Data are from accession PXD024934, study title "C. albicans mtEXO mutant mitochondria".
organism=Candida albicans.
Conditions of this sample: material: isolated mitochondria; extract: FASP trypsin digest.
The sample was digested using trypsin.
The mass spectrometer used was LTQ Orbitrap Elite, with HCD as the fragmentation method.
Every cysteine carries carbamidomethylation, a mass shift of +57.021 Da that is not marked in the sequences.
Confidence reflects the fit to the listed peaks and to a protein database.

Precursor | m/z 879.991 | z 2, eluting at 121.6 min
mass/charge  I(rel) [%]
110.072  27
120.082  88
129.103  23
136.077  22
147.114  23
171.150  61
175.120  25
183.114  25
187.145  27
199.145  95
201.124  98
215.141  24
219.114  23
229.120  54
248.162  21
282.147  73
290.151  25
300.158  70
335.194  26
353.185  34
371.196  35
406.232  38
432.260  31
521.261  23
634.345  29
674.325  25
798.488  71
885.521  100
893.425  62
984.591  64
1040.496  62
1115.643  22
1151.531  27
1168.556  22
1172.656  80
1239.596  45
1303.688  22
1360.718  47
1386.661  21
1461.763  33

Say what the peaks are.
y1 175.120 | y4 432.260 | y8 798.488 | y9 885.521 | y10 984.591 | y12 1172.656 | y13 1303.688 | y14 1360.718 | y15 1461.763 | b2 199.145 | a2 171.150

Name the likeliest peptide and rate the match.
1. VVVTGMGMVSPLGVGLSR (prob. 99%)